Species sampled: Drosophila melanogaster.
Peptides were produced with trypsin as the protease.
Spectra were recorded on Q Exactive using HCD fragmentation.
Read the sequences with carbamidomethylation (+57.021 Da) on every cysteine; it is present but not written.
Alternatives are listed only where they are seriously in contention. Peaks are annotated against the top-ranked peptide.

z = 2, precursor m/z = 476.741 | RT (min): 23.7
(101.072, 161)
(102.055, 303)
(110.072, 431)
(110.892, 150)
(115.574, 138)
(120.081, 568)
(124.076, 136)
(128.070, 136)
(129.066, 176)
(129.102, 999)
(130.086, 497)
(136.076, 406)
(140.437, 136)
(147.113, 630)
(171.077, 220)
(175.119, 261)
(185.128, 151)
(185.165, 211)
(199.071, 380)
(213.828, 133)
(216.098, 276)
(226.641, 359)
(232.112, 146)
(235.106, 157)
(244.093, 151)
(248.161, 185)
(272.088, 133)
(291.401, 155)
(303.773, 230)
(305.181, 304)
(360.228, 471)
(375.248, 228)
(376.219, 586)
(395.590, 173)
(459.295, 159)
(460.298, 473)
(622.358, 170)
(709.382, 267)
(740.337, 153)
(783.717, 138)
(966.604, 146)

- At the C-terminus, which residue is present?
  Lysine [K].

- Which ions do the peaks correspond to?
  102.055 (imm. E); 120.081 (imm. F); 129.102 (y1-H2O); 130.086 (y1-NH3); 147.113 (y1); 216.098 (a2); 244.093 (b2); 248.161 (y2); 305.181 (y3); 376.219 (y4); 622.358 (y6); 709.382 (y7)

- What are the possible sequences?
  NESFVAGTK
Conf.: secure

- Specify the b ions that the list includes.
  b2.

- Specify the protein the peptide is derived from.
  Elongator complex protein 4 (Elp4, Q9VMQ7), residues 268 to 276.